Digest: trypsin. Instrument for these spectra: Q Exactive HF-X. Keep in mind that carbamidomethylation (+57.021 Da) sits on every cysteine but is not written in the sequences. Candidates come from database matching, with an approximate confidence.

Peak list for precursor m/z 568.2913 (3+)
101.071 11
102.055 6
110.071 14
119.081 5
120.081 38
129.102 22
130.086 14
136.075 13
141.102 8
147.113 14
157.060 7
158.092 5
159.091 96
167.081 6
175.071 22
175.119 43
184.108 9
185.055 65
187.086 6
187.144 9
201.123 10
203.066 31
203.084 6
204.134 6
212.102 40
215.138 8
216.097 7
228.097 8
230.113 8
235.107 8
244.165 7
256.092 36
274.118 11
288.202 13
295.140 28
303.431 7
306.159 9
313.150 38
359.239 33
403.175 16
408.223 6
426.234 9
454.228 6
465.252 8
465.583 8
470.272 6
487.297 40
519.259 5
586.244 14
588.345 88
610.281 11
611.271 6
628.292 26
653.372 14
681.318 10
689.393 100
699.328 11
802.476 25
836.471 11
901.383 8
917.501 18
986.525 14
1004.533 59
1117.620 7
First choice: DSAPNTLSDLTTQALR
Confidence: 0.99
Elemental formula: C70H119N21O28; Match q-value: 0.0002; Residues the ladder does not order: D1-S2, A3-T6
Assignments: {"y1": 175.12, "y2": 288.20, "y3": 359.24, "y4": 487.30, "y5": 588.35, "y6": 689.39, "y7": 802.48, "y8": 917.50, "y9": 1004.53, "y10": 1117.62, "b2": 203.07, "b6": 586.24, "b7": 699.33, "b9": 901.38, "y1-NH3": 158.09, "y4-NH3": 470.27, "y9-H2O": 986.53, "b2-H2O": 185.06, "b3-H2O": 256.09, "b7-H2O": 681.32, "a2": 175.07, "int. PN-CO": 184.11, "int. TL-CO": 187.14, "int. LS": 201.12, "int. PN": 212.10, "int. TL": 215.14, "int. NT": 216.10, "int. TQ": 230.11, "int. PNT-H2O": 295.14, "int. PNT": 313.15, "int. PNTL": 426.23, "int. PNTLSD": 628.29, "immonium Q": 101.07}